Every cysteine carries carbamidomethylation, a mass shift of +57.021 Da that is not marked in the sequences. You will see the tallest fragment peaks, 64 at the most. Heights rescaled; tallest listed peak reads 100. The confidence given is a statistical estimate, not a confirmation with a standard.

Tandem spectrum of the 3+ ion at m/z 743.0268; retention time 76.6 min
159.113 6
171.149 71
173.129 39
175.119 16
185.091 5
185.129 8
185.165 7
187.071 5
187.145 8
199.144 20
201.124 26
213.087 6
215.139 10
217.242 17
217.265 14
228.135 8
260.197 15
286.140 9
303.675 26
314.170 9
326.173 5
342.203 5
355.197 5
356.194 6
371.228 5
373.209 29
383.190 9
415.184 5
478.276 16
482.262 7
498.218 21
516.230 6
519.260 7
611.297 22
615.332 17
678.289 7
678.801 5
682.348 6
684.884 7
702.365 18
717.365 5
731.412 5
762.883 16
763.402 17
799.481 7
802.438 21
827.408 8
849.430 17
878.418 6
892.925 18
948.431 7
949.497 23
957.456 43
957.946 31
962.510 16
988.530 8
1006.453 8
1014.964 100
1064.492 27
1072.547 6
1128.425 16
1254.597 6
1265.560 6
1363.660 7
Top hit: VVDEMENRYELFSHFGVR
Certainty: 99%
Not ruled out: nothing close
PTMs: none
Calculated mass: 2226.0528 Da
Precursor mass error: +2.6 ppm
Bonds covered: 12 of 17
Protein: DNA translocase FtsK (ftsK, Q8DSX7)
Residues: 533-550
Ions assigned:
* 171.149 = a2
* 175.119 = y1
* 199.144 = b2
* 314.170 = b3
* 478.276 = y4
* 615.332 = y5
* 702.365 = y6
* 762.883 = y12²⁺
* 827.408 = y13²⁺
* 849.430 = y7
* 892.925 = y14²⁺
* 948.431 = y15-H2O²⁺
* 957.456 = y15²⁺
* 962.510 = y8
* 1006.453 = y16-NH3²⁺
* 1014.964 = y16²⁺
* 1064.492 = y17²⁺
* 1265.560 = b10

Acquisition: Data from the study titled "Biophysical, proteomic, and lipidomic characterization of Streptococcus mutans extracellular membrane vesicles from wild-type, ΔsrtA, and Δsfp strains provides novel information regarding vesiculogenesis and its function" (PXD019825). The biological material was derived from Streptococcus mutans serotype C. Sample details: material: cytoplasmic membrane; medium: Terleckyj defined medium; genotype: wild type. Protease for the digest: trypsin. MS used: Q Exactive HF.